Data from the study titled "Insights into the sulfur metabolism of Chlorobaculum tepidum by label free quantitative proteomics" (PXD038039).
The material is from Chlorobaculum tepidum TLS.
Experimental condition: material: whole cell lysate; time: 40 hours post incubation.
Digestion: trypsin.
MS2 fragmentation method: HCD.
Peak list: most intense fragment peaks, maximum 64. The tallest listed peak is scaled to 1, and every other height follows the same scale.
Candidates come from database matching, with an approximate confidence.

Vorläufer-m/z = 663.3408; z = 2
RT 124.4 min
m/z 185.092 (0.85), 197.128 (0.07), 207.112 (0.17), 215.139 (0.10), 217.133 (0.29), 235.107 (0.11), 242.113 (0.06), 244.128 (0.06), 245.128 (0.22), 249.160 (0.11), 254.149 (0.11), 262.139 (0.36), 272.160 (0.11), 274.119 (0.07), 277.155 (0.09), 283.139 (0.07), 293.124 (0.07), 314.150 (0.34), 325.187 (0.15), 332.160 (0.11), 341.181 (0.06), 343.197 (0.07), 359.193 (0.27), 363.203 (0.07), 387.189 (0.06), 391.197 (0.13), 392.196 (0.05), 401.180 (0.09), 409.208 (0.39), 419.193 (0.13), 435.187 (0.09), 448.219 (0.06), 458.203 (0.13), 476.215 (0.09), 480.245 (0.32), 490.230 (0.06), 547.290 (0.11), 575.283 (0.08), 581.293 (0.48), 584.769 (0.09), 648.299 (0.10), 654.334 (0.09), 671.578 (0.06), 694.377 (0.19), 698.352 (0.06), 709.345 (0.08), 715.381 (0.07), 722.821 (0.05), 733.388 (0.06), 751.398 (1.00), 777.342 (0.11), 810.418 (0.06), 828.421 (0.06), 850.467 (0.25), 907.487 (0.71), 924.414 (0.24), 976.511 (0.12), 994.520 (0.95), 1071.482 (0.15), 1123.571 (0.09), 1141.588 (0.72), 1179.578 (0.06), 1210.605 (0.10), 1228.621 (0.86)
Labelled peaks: 262.139 -> y2 +DK, 409.208 -> y3 +F, 480.245 -> y4 +A, 581.293 -> y5 +T, 694.377 -> y6 +L, 751.398 -> y7 +G, 850.467 -> y8 +V, 907.487 -> y9 +G, 994.520 -> y10 +S, 1141.588 -> y11 +F, 1228.621 -> y12 +S, 185.092 -> b2 +PS, 332.160 -> b3 +F, 419.193 -> b4 +S, 476.215 -> b5 +G, 575.283 -> b6 +V, 1179.578 -> b12, 244.128 -> y2-H2O, 391.197 -> y3-H2O, 733.388 -> y7-H2O, 976.511 -> y10-H2O, 1123.571 -> y11-H2O, 1210.605 -> y12-H2O, 314.150 -> b3-H2O, 401.180 -> b4-H2O, 458.203 -> b5-H2O, 828.421 -> b9-H2O, 448.219 -> a5, 547.290 -> a6, 654.334 -> p-H2O(2+), 197.128 -> int(LT-H2O), 207.112 -> int(SF-CO), 215.139 -> int(LT), 235.107 -> int(SF), 254.149 -> int(GLT-H2O), 272.160 -> int(GLT), 343.197 -> int(GLTA), 435.187 -> int(TAFD)
Putative IDs:
1) PSFSGVGLTAFDK [99%]
Formula: C61H92N14O19
Calculated monoisotopic mass: 1324.6663 Da
Cleavages seen: 12 of 12
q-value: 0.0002
Organism: Chlorobaculum tepidum
Termini: one end was not made by the enzyme
Order not fixed by the main ion series: none